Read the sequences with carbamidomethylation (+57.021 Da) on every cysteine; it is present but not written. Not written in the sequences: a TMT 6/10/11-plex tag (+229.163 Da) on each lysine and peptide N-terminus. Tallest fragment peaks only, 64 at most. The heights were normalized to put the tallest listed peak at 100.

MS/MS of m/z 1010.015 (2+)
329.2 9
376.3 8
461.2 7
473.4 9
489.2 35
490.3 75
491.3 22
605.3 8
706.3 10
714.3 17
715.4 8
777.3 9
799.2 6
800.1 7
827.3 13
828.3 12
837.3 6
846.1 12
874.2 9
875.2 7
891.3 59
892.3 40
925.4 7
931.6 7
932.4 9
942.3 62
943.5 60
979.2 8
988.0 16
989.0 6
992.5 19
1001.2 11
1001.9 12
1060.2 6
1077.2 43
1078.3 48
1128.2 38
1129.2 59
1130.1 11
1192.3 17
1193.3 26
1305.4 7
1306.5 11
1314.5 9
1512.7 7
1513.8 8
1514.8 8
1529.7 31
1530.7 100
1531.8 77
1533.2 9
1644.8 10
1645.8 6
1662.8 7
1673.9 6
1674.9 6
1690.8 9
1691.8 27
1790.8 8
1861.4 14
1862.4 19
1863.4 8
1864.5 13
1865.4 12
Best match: VCPQIDADNATDNK (prob. 99%)
Modified residues: only the fixed ones | Elemental formula: C78[13C]8H141N21[15N]2O30S | Monoisotopic mass: 2018.0144 Da | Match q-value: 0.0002 | Taxon: Homo sapiens | Observed mass: 2018.015 Da
Assignments: 1530.7 y12, 1531.8 y12 M+1, 490.3 y2, 942.3 b6, 891.3 y6, 1077.2 y8, 892.3 y6 M+1, 1128.2 b8, 489.2 b2, 1529.7 b12, 491.3 y2 M+1, 714.3 b4, 1192.3 y9, 827.3 b5, 846.1 y13^2+, 1001.2 precursor-H2O^2+, 706.3 y4, 1690.8 y13, 329.2 b1, 777.3 y5, 874.2 y6-NH3, 376.3 y1, 605.3 y3, 715.4 b4 M+1, 1513.8 y12-NH3, 1514.8 y12-NH3 M+1, 1305.4 y10, 925.4 b6-NH3, 461.2 a2, 1060.2 y8-NH3, 799.2 a5

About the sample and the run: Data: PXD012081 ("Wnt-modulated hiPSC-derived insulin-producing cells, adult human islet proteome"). The sample was sourced from Homo sapiens. Sample details: run type: fraction series; material: hiPSC-derived pancreatic endocrine cells and adult pancreatic islets (mixed in TMT pool); extract: basic pH reversed-phase peptide fraction. The digestion used trypsin. Run on Orbitrap Fusion, fragmented with CID. Low-resolution MS/MS; allow 0.5 m/z on fragment masses.